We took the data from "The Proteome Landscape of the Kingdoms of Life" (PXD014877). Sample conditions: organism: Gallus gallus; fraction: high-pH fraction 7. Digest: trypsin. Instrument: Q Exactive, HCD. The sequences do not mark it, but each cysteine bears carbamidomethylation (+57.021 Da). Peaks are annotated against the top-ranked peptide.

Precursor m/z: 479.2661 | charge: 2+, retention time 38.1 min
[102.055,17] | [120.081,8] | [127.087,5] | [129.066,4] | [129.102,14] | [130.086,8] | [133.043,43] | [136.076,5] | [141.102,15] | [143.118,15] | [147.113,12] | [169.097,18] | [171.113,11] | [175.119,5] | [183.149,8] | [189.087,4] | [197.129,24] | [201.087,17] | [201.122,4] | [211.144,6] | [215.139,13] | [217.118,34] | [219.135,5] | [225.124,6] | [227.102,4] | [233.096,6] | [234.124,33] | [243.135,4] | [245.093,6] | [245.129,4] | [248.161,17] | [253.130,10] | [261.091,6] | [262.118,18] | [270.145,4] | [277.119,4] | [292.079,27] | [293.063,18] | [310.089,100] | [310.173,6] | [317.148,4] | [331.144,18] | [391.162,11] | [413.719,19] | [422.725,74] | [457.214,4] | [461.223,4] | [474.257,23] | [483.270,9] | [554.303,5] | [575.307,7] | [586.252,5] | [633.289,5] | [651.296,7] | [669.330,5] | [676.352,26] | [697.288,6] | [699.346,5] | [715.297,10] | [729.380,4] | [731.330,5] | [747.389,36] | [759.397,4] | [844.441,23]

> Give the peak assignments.
y1 +K 147.11
y2 +T 248.16
y4 +PE 474.26
y5 +T 575.31
y6 +T 676.35
y7 +A 747.39
y8 +P 844.44
y8++ 422.73
b2 +IP 211.14
y1-H2O 129.10
y1-NH3 130.09
y7-H2O 729.38
y8-H2O++ 413.72
a2 183.15
internal-PAT 270.15
Imm-E 102.06

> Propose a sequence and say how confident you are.
1. IPATTPETK, probability 99%

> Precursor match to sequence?
Computed m/z 479.2662, giving -0.2 ppm error.

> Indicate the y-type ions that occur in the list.
y1, y2, y4, y5, y6, y7 and y8.

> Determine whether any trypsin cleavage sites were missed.
Missed cleavages: none.